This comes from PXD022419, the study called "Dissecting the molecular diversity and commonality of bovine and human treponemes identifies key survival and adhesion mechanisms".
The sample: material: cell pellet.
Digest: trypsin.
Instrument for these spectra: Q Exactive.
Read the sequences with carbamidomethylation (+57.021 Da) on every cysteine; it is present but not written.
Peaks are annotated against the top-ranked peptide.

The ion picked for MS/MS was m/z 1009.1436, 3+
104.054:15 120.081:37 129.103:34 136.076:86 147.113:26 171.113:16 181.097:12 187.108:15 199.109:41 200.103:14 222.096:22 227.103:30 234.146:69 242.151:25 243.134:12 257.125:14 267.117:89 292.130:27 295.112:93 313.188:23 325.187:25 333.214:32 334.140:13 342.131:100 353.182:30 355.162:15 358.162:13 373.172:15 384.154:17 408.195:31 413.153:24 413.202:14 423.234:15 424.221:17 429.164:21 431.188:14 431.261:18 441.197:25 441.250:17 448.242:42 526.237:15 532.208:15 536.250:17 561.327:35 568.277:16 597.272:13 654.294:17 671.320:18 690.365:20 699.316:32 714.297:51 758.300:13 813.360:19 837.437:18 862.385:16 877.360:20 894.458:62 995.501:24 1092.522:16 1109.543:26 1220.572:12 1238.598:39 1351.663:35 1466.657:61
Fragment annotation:
  342.131 internal PED
  295.112 b2
  267.117 a2
  136.076 immonium Y
  234.146 y2
  894.458 y8
  448.242 y4
  199.109 internal PT
  1238.598 y11
  120.081 immonium F
  1351.663 y12
  561.327 y5
  129.103 y1-H2O
  333.214 y3
  699.316 b6
  408.195 b3
  227.103 internal PE
  292.130 internal AGY
  1109.543 y10
  147.113 y1
  242.151 internal LAG
  441.197 internal PEDV
  995.501 y9
  429.164 internal SPED
  690.365 y6
  671.320 a6
  837.437 y7
  384.154 internal GYY
  536.250 b5
  862.385 b7
  171.113 internal PT-CO
  1092.522 y10-NH3
  104.054 immonium M
  373.172 internal PTSS
  187.108 internal VS
  334.140 internal GFE
  358.162 internal ELD
  181.097 internal PT-H2O
  243.134 internal LE
  1220.572 y11-H2O
Proposed sequence: MYLAGYYPTSSPEDVLENTGFELDVSK [very high]
Formula: C136H201N29O47S
Monoisotopic mass: 3024.3950 Da
Precursor mass error: +4.6 ppm
Cleavages seen: 17 of 26
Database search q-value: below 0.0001
Observed mass: 3024.409 Da
Stretches of unproven order: M1-Y2, A4-G5, P8-V15